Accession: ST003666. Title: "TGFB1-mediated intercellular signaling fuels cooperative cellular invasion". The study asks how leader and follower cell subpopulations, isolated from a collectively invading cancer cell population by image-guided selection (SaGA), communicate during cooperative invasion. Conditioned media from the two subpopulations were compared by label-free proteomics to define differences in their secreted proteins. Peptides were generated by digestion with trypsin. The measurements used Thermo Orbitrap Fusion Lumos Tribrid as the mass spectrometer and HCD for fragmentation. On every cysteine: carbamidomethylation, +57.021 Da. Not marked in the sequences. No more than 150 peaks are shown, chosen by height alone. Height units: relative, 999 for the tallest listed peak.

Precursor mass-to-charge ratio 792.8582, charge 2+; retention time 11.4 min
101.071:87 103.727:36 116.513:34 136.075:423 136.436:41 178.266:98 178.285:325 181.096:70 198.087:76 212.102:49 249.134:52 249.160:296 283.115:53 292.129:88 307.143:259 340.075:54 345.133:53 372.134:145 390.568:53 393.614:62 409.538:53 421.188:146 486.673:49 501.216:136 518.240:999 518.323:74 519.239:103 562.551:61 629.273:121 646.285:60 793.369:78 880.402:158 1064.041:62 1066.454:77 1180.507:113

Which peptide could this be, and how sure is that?
IYQNGESFQPNCK, firm

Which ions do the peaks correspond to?
518.240: y4, 136.075: imm(Y), 249.160: a2, 307.143: y2, 880.402: y7, 421.188: y3, 372.134: int(PNC), 501.216: y4-17, 629.273: y5-17, 1180.507: y10, 519.239: y4 isotope, 292.129: int(YQ), 101.071: imm(Q), 1066.454: y9, 646.285: y5, 212.102: int(PN)

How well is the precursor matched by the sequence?
Error -1.3 ppm vs. calculated m/z 792.8592.

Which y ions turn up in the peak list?
y2, y3, y4, y5, y7, y9 and y10.